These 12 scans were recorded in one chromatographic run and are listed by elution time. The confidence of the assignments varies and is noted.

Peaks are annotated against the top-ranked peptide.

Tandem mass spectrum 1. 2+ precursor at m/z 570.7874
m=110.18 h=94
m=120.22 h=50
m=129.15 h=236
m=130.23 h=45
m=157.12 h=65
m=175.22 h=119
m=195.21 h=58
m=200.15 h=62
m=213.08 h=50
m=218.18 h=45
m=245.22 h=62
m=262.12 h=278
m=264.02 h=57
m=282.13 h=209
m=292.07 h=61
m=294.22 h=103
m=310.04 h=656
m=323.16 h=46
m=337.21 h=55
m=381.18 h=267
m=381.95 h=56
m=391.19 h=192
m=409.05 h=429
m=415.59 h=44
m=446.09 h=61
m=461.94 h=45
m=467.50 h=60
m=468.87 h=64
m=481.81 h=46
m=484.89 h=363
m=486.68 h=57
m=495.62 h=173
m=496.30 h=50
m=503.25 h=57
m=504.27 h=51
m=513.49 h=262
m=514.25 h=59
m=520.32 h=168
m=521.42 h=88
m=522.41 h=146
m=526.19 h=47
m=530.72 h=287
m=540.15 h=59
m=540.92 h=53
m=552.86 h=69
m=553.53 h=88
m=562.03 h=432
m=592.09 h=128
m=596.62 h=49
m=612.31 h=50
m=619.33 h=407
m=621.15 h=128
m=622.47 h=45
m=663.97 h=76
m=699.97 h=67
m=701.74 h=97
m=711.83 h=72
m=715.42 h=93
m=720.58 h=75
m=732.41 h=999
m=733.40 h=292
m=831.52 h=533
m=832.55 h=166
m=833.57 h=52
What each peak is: 110.18 = immonium H, 157.12 = y1-H2O, 175.22 = y1, 245.22 = y2-NH3, 262.12 = y2, 282.13 = a3, 292.07 = b3-H2O, 310.04 = b3, 381.18 = a4, 391.19 = y3 or b4-H2O, 409.05 = b4, 484.89 = y8 2+, 503.25 = y4-NH3, 513.49 = y9 2+, 520.32 = y4, 522.41 = b5, 562.03 = parent-H2O 2+, 619.33 = y5, 621.15 = b6, 715.42 = y6-NH3, 732.41 = y6, 831.52 = y7, 832.55 = y7 13C
Likeliest peptide: N(deam)GHVIVEESR (confident)
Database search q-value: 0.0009; Precursor neutral mass: 1139.560 Da; Order not shown by the fragments: none

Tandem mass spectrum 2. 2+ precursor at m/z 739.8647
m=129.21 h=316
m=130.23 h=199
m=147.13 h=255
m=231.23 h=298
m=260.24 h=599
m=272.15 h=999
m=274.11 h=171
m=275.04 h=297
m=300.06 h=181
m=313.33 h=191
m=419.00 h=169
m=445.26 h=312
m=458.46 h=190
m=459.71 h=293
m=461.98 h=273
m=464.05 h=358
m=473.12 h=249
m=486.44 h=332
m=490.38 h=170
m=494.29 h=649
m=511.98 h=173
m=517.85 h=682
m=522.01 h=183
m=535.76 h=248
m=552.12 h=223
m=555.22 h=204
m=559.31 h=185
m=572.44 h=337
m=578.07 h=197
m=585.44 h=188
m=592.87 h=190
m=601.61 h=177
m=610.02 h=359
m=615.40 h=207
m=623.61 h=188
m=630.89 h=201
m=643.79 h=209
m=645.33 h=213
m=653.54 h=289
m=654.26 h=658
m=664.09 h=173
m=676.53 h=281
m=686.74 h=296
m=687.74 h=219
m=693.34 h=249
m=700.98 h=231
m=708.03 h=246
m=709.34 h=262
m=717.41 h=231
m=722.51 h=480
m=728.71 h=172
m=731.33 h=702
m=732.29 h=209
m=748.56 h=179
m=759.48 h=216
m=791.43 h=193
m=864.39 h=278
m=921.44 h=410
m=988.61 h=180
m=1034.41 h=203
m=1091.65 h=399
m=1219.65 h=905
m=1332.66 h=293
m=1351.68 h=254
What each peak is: 129.21 = y1-H2O, 147.13 = y1, 260.24 = y2, 445.26 = y4, 511.98 = y9 2+, 517.85 = b9 2+, 555.22 = b5-NH3, 572.44 = b5, 615.40 = y6, 654.26 = y11 2+, 717.41 = b6-H2O, 731.33 = parent-H2O 2+, 864.39 = b7, 921.44 = b8, 1034.41 = b9, 1091.65 = b10, 1219.65 = b11, 1332.66 = b12
Likeliest peptide: GDRQN(deam)YEGLGQIK (tentative); GDRQ(deam)NYEGLGQIK (tentative)
Precursor neutral mass: 1477.715 Da

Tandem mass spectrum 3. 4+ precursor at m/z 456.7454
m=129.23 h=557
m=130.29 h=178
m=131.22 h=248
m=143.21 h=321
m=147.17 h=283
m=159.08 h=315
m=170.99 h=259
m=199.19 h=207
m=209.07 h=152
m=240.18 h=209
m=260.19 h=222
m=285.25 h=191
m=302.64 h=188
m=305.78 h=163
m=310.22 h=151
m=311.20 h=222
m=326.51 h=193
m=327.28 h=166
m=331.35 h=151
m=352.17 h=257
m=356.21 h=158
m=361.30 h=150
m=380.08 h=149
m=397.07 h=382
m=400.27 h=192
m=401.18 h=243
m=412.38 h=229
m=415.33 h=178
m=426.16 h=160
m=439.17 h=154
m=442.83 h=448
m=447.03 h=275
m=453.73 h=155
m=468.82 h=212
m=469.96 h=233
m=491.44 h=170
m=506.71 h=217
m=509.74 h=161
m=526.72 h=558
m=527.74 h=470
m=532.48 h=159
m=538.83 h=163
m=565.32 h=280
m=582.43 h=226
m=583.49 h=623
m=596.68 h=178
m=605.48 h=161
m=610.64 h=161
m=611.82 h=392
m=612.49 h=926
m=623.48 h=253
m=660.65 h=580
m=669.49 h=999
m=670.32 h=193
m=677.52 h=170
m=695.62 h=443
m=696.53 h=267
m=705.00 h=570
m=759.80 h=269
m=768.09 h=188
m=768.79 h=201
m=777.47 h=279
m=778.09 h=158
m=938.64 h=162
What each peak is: 143.21 = a2, 147.17 = y1, 170.99 = b2, 260.19 = y2, 311.20 = b4-H2O, 397.07 = y3, 412.38 = y7 2+, 469.96 = y8 2+, 526.72 = y9 2+, 565.32 = b12 2+ or y5-NH3, 582.43 = y5, 583.49 = y10 2+, 611.82 = y11 2+, 669.49 = y12 2+, 695.62 = y6, 705.00 = y13 2+, 938.64 = y8
Likeliest peptide: IGTGSAN(deam)GLNDKLNAHLK (fairly confident)
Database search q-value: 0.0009; Precursor neutral mass: 1822.952 Da; Order not shown by the fragments: I1-G2, T3-S5, N14-A15

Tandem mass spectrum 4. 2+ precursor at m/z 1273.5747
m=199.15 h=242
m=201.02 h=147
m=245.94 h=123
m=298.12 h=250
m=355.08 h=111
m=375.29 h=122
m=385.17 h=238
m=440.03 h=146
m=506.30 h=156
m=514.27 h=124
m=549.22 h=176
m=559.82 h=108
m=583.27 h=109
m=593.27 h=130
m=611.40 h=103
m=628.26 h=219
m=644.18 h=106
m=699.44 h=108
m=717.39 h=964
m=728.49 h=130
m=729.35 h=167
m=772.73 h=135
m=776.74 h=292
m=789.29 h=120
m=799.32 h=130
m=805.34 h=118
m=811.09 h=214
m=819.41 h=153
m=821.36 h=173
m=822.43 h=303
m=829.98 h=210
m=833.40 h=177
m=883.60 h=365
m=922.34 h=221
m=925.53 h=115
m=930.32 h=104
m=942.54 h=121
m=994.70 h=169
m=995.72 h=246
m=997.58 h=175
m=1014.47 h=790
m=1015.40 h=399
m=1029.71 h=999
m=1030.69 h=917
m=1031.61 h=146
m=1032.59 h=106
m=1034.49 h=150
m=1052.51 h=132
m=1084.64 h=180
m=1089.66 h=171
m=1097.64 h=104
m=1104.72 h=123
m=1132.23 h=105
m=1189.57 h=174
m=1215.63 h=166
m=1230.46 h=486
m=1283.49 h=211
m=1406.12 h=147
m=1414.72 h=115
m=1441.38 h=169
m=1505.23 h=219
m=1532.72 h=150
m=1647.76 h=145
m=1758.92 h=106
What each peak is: 549.22 = y5, 644.18 = b5-NH3, 717.39 = y7, 819.41 = b7, 930.32 = b9-NH3, 1014.47 = y10, 1015.40 = y10 13C, 1034.49 = b10, 1532.72 = b15, 1758.92 = b17
Likeliest peptide: (cam)-FRENGSAGASQVEAAPEAPASEENA (doubtful)
Precursor neutral mass: 2545.135 Da

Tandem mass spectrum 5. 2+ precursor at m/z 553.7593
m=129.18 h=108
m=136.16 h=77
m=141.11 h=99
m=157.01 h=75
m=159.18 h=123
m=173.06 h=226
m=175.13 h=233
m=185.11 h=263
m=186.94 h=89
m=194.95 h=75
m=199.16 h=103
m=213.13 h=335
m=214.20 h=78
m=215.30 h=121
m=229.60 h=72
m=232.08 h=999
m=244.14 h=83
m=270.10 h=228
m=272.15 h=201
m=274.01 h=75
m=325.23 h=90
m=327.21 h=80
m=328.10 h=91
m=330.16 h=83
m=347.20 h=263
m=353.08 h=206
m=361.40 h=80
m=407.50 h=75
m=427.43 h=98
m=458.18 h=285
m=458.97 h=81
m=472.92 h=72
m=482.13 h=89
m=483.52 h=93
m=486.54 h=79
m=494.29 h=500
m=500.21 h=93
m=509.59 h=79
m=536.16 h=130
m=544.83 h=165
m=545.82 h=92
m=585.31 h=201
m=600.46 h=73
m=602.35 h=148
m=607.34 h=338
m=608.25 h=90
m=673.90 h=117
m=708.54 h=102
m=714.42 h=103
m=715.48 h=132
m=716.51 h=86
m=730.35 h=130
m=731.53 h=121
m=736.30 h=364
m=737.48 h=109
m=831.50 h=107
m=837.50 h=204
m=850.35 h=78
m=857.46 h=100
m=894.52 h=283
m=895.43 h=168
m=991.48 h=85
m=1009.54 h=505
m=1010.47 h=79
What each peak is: 157.01 = y1-H2O, 175.13 = y1, 185.11 = a2, 213.13 = b2, 232.08 = y2, 270.10 = b3, 330.16 = y3-NH3, 347.20 = y3, 353.08 = b4-H2O, 482.13 = b5-H2O, 494.29 = y4, 500.21 = b5, 544.83 = parent-H2O 2+, 585.31 = a6, 607.34 = y5, 608.25 = y5 13C, 736.30 = y6, 737.48 = y6 13C, 837.50 = y7, 857.46 = b8-H2O, 894.52 = y8, 895.43 = y8 13C, 991.48 = y9-H2O, 1009.54 = y9, 1010.47 = y9 13C
Likeliest peptide: PDGTELFN(deam)GR (confident)
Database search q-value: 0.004; Organism: Methylorubrum extorquens; Precursor neutral mass: 1105.504 Da; Order not shown by the fragments: none

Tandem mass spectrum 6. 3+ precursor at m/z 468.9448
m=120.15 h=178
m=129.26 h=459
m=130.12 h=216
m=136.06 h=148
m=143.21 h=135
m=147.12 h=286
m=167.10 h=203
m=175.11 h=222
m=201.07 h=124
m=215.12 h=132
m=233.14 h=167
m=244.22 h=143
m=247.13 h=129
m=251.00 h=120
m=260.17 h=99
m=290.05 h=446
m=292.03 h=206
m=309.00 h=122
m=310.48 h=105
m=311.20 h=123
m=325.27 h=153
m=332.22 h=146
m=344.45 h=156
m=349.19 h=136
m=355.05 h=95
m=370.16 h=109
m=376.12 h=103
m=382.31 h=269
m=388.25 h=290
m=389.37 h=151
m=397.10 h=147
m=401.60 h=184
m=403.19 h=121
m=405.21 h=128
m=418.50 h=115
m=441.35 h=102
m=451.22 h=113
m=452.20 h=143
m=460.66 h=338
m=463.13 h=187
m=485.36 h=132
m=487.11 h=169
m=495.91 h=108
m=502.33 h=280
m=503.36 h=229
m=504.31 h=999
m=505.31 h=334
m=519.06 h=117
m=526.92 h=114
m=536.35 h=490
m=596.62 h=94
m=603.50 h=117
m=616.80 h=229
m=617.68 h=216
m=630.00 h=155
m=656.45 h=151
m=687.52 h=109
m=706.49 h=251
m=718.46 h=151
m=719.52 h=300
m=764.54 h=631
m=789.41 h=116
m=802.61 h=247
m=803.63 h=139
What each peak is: 129.26 = y1-H2O, 147.12 = y1, 167.10 = a1, 260.17 = y2, 292.03 = b2, 344.45 = y6 2+, 388.25 = y3, 405.21 = b3, 451.22 = y8 2+, 463.13 = parent-H2O 3+, 485.36 = y4-H2O, 504.31 = b4, 505.31 = b4 13C, 603.50 = b5, 630.00 = b11 2+, 687.52 = y6, 718.46 = b6, 789.41 = b7, 802.61 = y7, 803.63 = y7 13C
Likeliest peptide: (cam)-HPLVVDALDKLK (leaning)
Precursor neutral mass: 1403.813 Da

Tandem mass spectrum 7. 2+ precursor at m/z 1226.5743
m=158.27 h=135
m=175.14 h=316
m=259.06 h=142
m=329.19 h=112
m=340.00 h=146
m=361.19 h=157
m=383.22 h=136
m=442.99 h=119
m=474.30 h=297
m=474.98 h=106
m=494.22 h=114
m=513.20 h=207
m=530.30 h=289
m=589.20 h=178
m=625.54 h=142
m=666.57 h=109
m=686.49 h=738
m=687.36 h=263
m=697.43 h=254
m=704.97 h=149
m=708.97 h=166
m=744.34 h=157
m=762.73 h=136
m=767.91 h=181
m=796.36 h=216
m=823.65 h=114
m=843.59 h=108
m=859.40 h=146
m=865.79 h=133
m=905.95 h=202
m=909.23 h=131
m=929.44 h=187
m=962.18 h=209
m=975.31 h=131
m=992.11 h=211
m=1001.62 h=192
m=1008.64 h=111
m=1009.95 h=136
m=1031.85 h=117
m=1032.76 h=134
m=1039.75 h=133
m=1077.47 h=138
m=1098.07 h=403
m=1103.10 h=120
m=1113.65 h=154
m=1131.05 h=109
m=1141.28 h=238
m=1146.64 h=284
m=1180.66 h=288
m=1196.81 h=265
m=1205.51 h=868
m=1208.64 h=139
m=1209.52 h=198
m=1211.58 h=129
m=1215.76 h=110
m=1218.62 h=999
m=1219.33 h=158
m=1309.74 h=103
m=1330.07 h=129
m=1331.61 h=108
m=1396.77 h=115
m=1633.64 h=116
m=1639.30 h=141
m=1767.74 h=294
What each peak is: 175.14 = y1, 361.19 = y3, 474.30 = y4, 513.20 = b5-NH3, 530.30 = b5, 589.20 = y5, 625.54 = b6-H2O, 686.49 = y6, 687.36 = y6 13C, 744.34 = b7, 823.65 = y7, 962.18 = y17 2+, 1039.75 = b10-NH3, 1180.66 = y10, 1309.74 = y11, 1396.77 = y12
Likeliest peptide: (carb)-EAQGTLTALQSENENHPDIADR (doubtful)
Precursor neutral mass: 2451.134 Da

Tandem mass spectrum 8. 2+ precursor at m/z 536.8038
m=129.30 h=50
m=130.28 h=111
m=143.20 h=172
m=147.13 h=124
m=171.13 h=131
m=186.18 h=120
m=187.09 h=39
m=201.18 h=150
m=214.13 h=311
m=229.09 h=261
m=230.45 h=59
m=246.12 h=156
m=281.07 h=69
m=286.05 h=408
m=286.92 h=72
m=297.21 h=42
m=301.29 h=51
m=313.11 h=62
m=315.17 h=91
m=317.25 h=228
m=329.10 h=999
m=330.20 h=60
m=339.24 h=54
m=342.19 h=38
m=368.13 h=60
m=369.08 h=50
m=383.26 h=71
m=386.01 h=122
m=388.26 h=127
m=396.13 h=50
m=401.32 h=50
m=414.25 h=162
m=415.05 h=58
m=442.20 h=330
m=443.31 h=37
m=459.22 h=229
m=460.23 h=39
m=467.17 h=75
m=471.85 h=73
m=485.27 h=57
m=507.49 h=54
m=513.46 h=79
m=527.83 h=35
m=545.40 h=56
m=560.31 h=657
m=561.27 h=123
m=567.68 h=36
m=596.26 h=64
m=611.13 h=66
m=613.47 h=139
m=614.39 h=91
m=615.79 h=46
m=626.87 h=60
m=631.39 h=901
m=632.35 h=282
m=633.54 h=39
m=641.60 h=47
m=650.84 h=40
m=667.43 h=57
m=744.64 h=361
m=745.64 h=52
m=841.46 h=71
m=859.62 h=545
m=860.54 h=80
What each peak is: 147.13 = y1, 186.18 = a2, 214.13 = b2, 229.09 = y2-NH3, 246.12 = y2, 317.25 = y3, 329.10 = b3, 388.26 = y4, 414.25 = a4, 442.20 = b4, 443.31 = b4 13C, 459.22 = y5, 460.23 = y5 13C, 485.27 = a5, 527.83 = parent-H2O 2+, 560.31 = y6, 561.27 = y6 13C, 596.26 = b6-H2O, 613.47 = y7-H2O, 631.39 = y7, 632.35 = y7 13C, 667.43 = b7-H2O, 744.64 = y8, 745.64 = y8 13C, 841.46 = y9-H2O, 859.62 = y9, 860.54 = y9 13C
Likeliest peptide: (carb)-GIDLATAAAVK (fairly confident)
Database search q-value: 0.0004; Precursor neutral mass: 1071.593 Da; Order not shown by the fragments: G1-I2

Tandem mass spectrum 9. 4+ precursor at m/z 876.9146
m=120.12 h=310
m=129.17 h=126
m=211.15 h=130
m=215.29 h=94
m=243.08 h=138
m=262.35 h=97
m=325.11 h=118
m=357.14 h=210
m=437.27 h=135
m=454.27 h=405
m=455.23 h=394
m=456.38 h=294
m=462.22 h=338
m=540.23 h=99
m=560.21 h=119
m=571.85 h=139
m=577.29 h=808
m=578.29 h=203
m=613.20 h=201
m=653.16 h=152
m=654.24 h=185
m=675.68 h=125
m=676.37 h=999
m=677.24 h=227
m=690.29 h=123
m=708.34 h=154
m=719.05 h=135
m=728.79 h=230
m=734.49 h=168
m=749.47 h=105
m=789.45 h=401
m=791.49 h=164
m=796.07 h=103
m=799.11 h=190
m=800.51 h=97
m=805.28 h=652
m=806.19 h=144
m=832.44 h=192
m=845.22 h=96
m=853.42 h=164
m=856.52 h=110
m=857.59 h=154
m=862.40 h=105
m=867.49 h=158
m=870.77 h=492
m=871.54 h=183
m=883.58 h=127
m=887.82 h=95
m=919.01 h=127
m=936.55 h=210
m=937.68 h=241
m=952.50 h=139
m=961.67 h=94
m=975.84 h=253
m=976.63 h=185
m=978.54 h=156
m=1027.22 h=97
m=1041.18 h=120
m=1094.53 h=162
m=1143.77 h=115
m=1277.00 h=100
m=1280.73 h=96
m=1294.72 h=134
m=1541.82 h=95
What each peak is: 120.12 = immonium F, 462.22 = y4, 571.85 = b10 2+, 577.29 = y5, 578.29 = y5 13C, 613.20 = b16 3+, 676.37 = y6, 677.24 = y6 13C, 719.05 = b12 2+, 789.45 = y7, 800.51 = b7, 805.28 = b14 2+, 870.77 = b15 2+, 883.58 = y16 2+, 919.01 = b16 2+, 936.55 = y8, 975.84 = b17 2+, 1041.18 = b18 2+, 1094.53 = y10, 1541.82 = b28-H2O 2+
Likeliest peptide: SVKDIKEQDVYMGDMPLMTDNGTFIVN(deam)GTER (confident)
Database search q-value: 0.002; Organism: Methylorubrum extorquens; Precursor neutral mass: 3503.629 Da; Order not shown by the fragments: S1-E7, Q8-V10, Y11-M12, G13-D14, T19-N21, G22-T23, G28-R31

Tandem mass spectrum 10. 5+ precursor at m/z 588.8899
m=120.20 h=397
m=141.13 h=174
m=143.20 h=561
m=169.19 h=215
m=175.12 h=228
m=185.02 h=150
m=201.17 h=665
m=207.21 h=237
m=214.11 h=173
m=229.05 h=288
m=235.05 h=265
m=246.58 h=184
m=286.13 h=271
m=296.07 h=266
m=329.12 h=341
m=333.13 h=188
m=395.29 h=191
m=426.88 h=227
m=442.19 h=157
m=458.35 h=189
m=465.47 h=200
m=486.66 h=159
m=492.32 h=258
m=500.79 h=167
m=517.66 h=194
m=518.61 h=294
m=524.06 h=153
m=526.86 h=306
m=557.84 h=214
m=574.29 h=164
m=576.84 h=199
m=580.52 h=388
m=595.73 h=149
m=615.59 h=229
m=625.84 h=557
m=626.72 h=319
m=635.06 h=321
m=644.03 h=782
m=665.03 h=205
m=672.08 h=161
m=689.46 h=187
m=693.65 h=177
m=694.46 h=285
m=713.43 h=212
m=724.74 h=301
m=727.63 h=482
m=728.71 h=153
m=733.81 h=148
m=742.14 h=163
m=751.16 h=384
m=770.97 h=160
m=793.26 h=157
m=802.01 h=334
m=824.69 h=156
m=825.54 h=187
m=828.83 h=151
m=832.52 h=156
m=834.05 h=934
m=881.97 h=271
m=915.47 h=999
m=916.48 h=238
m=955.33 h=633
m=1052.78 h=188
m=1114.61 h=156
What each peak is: 120.20 = immonium F, 175.12 = y1, 214.11 = b2, 329.12 = b3, 442.19 = b4, 458.35 = y7 2+ or b9-H2O 2+, 526.86 = y8 2+, 574.29 = y4, 644.03 = y10 2+, 689.46 = y5, 751.16 = y12 2+, 824.69 = y13 2+, 834.05 = y21 3+, 915.47 = y7, 916.48 = y7 13C, 955.33 = y15 2+
Likeliest peptide: (carb)-GLDIPAVSHVFNFDVPHHPEDYVHR (leaning)
Precursor neutral mass: 2939.413 Da

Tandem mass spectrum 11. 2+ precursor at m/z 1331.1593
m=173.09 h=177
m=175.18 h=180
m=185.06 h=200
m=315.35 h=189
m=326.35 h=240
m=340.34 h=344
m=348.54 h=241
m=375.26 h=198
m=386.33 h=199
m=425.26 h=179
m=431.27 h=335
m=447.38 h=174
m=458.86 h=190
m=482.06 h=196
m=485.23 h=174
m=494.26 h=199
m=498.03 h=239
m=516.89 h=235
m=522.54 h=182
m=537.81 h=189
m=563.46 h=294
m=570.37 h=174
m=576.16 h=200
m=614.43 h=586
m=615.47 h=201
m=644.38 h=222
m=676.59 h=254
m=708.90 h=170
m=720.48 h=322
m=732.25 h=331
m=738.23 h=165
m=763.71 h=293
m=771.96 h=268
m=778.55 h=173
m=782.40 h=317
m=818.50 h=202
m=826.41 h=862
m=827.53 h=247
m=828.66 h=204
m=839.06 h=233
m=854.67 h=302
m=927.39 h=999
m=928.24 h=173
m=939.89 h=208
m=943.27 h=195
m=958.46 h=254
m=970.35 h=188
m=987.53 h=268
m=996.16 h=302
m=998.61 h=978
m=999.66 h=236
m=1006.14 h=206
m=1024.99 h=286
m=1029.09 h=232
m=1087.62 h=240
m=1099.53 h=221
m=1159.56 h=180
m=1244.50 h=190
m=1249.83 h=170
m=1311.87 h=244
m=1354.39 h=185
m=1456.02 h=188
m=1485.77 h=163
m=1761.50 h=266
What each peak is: 175.18 = y1, 375.26 = b3, 494.26 = a4, 614.43 = y6, 615.47 = y6 13C, 826.41 = y8, 827.53 = y8 13C, 927.39 = y9, 928.24 = y9 13C, 970.35 = y19 2+, 998.61 = y10, 999.66 = y10 13C
Likeliest peptide: IC(cam)TFEASPDALVMQVATPDPAGLTR selected as M+1 (fairly confident)
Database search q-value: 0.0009; Precursor neutral mass: 2660.304 Da (M+1 peak); Order not shown by the fragments: I1-T3, F4-A6, S7-V15, P18-D19, P20-T24

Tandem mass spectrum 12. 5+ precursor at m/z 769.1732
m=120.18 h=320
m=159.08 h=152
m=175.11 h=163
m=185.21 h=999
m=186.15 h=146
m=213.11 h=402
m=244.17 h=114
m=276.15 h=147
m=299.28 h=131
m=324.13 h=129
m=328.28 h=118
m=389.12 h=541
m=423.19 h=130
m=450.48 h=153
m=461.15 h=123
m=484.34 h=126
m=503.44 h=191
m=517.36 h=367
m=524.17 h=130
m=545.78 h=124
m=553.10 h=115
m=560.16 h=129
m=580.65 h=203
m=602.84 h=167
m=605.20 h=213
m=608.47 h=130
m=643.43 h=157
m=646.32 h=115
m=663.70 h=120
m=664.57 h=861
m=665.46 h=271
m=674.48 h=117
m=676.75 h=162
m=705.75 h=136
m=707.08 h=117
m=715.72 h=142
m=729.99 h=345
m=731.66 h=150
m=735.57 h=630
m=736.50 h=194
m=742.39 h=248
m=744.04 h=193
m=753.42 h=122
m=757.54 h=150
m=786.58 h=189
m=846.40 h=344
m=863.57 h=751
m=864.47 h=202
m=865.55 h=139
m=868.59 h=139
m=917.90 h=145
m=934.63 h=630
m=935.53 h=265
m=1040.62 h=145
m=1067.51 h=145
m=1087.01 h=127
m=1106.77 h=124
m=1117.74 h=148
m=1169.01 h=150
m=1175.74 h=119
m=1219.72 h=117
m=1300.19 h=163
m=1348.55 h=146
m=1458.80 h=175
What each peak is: 120.18 = immonium F, 159.08 = immonium W, 175.11 = y1, 185.21 = a2, 213.11 = b2, 276.15 = y2, 328.28 = b3, 389.12 = y3, 517.36 = y4, 560.16 = b5, 664.57 = y5, 665.46 = y5 13C, 674.48 = y12 2+, 729.99 = b13 2+, 735.57 = y6, 736.50 = y6 13C, 863.57 = y7, 864.47 = y7 13C, 934.63 = y8, 935.53 = y8 13C, 1348.55 = b24 2+, 1458.80 = b13
Likeliest peptide: LVDTMIKDGLWDAFN(deam)GYHMGQTAENVAQAFQLTR (leaning); LVDTMIKDGLWDAFNGYHMGQTAEN(deam)VAQAFQLTR (doubtful); LVDTMIKDGLWDAFNGYHMGQ(deam)TAENVAQAFQLTR (doubtful)
Precursor neutral mass: 3840.830 Da

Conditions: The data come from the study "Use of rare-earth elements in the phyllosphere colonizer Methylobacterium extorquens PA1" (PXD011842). The sample originates from Methylorubrum extorquens PA1. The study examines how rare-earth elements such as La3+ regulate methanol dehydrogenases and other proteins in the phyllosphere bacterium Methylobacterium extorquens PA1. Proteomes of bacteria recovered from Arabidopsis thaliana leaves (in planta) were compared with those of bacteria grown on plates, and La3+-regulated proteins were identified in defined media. Recorded for this sample: strain: PA1; material: bacterial cells. Digestion was done with trypsin. The peptide ions were fragmented by HCD; the mass spectrometer was Orbitrap Fusion. Fragment tolerance: 0.5 m/z.